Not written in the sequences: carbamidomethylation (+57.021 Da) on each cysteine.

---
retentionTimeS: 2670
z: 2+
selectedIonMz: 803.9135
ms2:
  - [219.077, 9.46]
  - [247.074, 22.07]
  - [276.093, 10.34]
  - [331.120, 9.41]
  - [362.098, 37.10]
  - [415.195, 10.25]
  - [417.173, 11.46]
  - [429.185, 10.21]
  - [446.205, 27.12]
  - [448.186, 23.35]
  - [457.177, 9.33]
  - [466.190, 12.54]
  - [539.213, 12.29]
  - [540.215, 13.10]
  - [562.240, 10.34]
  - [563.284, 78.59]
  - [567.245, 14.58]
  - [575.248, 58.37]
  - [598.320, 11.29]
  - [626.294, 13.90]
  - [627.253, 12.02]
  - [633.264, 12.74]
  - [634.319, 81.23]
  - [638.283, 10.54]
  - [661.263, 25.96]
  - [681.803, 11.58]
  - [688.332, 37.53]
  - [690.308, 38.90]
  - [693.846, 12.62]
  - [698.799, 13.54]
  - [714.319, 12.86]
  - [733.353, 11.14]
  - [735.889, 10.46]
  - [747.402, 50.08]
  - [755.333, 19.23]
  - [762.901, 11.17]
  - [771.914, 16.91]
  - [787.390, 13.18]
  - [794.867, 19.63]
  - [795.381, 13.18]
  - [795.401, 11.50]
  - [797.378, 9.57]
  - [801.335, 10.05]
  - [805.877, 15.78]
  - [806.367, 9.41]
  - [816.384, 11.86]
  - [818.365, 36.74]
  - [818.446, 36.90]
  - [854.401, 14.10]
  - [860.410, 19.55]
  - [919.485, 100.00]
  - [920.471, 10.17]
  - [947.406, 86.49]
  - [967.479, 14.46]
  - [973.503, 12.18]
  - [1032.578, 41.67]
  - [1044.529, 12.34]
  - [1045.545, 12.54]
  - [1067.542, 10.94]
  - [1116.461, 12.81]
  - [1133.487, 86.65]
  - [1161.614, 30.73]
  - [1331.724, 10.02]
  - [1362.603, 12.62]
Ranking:
  M(+15.99)QK(+42.01)EITALAPSTMK [90%]
Mods: oxidation on M1 and acetylation on K3
Error: +1.1 ppm
Bond coverage: 8 of 13
Observed mass: 1605.812 Da
Order not shown by the fragments: M1-Q2, P10-K14
Identified fragments:
- 429.185: b3-NH3
- 446.205: b3
- 563.284: y5
- 575.248: b4
- 634.319: y6
- 688.332: b5
- 747.402: y7
- 771.914: precursor-CH4SO++
- 795.401: precursor-NH3++
- 818.446: y8
- 860.410: b7
- 919.485: y9
- 973.503: b8
- 1032.578: y10
- 1044.529: b9
- 1161.614: y11
- 1331.724: y12

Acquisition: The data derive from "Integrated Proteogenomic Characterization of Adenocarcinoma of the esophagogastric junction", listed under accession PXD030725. Derived from Homo sapiens. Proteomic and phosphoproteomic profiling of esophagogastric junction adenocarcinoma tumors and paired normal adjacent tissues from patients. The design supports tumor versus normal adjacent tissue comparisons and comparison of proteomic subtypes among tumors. The sample: material: esophagogastric junction tissue. The proteins had been digested by trypsin. The experiment used autoflex as its mass spectrometer.